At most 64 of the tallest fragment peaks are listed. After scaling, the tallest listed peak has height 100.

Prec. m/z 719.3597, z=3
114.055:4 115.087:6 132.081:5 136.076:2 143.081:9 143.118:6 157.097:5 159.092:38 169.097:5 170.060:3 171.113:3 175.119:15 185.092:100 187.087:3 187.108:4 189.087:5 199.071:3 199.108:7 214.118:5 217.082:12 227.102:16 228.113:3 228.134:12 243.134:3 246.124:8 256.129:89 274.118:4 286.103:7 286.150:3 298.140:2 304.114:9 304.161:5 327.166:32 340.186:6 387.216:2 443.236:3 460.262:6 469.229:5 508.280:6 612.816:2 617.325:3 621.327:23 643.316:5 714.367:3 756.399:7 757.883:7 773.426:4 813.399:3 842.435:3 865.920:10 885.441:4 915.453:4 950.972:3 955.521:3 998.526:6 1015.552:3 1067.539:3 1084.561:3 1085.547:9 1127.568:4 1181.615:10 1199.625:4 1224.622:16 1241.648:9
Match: [+42.0106]-AAAAVSESWPELELAERER
Match confidence: confident
Lower-ranked matches: none close
Theoretical neutral mass: 2155.0546 Da | Mass error: +1.3 ppm | Backbone bonds with an ion: 13 of 18 | Neutral mass: 2155.057 Da
Interpreted peaks:
b1 114.055
internal AA-CO 115.087
internal AA 143.081
internal AV-CO 143.118
a2 157.097
immonium W 159.092
internal VS-H2O 169.097
internal AV 171.113
y1 175.119
b2 185.092
internal VS 187.108
internal SE-CO 189.087
internal SE-H2O 199.071
internal PE-CO 199.108
internal AAA 214.118
internal SE 217.082
internal PE 227.102
a3 228.134
internal EL 243.134
internal SW-CO 246.124
b3 256.129
internal SW 274.118
internal SES-H2O 286.103
y2-H2O 286.150
internal SES 304.114
y2 304.161
b4 327.166
internal PEL 340.186
y6²⁺ 387.216
y3-NH3 443.236
y3 460.262
internal PELE 469.229
y8²⁺ 508.280
y10-NH3²⁺ 612.816
y10²⁺ 621.327
y5-NH3 643.316
y11²⁺ 714.367
y6-NH3 756.399
y12²⁺ 757.883
y6 773.426
y13-H2O²⁺ 813.399
y14²⁺ 865.920
y7-NH3 885.441
y15²⁺ 915.453
y16²⁺ 950.972
y8-NH3 998.526
y8 1015.552
y9-NH3 1127.568
y10-NH3 1224.622
y10 1241.648

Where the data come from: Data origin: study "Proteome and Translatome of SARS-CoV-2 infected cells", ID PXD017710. In terms of species, the sample is from Homo sapiens. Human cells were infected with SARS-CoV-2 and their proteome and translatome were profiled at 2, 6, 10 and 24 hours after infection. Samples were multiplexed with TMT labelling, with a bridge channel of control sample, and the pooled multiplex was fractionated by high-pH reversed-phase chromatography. Sample details: run type: fraction series; material: cells; fraction: 1. The proteins were cleaved with trypsin. Precursors were fragmented using HCD; instrument: Q Exactive HF.